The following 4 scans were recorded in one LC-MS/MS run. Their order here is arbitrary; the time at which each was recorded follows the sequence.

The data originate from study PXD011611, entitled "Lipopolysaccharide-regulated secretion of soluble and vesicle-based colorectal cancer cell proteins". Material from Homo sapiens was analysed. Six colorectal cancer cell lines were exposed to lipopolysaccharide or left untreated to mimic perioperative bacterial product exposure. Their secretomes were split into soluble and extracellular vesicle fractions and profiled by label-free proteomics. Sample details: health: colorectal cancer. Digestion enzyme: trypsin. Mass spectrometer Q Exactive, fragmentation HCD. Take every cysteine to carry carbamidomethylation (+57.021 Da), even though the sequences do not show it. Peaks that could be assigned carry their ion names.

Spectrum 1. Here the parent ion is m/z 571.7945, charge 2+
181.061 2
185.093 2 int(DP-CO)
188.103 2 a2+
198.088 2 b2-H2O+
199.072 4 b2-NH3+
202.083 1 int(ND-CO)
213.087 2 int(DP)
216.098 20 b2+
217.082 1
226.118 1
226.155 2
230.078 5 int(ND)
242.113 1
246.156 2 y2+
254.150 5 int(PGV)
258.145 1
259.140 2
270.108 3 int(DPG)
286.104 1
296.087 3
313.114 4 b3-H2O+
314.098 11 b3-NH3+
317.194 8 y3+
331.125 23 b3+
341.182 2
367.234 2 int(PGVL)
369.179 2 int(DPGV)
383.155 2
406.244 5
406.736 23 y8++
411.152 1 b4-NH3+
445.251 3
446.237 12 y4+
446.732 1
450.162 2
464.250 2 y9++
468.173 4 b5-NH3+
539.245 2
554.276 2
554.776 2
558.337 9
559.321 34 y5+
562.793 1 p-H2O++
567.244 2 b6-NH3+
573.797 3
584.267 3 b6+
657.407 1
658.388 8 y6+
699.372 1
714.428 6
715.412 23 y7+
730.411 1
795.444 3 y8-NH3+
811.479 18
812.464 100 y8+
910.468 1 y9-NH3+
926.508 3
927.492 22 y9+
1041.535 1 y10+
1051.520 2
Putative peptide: TNDPGVLQ[+0.9840]AAR (firm)
Recorded at 30.1 min

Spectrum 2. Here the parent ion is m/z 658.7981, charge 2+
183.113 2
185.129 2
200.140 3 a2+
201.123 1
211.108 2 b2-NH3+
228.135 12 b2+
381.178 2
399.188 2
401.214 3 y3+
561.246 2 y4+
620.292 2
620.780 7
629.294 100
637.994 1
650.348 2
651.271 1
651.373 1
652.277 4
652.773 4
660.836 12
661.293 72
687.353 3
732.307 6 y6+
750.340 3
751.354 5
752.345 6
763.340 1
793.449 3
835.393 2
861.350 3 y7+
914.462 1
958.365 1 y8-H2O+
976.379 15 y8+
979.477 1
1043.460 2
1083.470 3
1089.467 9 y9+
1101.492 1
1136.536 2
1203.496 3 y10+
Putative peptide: INIS[+27.9949]EGNCPER (good)
Recorded at 28.3 min

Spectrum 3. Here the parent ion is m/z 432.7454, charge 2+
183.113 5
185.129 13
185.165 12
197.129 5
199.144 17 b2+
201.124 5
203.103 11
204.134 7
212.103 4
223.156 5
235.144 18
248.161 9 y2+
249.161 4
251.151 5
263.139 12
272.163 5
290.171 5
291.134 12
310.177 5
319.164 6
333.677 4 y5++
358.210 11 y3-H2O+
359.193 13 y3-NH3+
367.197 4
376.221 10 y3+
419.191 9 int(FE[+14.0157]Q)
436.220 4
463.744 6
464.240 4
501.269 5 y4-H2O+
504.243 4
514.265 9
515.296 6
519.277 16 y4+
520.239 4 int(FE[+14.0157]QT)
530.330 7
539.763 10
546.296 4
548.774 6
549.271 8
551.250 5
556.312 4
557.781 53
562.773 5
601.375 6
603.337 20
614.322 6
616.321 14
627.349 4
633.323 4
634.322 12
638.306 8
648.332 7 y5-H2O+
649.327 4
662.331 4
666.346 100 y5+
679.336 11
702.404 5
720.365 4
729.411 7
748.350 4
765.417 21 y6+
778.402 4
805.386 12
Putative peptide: VVFE[+14.0157]QTK (good)
Recorded at 29.5 min

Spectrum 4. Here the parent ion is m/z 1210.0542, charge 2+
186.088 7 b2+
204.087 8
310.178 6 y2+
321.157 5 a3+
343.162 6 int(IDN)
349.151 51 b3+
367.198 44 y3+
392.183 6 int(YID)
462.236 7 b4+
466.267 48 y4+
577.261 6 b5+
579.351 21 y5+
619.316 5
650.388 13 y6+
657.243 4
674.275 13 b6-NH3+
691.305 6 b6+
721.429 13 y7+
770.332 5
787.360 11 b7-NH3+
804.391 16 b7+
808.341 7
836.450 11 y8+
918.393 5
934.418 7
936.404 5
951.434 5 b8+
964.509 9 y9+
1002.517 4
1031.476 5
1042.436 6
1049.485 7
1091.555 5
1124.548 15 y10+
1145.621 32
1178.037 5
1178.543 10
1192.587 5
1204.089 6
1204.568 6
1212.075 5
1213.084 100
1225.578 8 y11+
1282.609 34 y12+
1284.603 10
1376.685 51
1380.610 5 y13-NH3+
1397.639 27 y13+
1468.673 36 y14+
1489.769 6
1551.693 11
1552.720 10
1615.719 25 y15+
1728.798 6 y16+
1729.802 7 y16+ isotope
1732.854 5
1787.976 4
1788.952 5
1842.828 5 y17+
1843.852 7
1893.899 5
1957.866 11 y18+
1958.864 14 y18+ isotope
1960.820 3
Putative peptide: NAYIDNLM[+15.9949]ADGTCQDAAIVGYK (firm)
Recorded at 54.9 min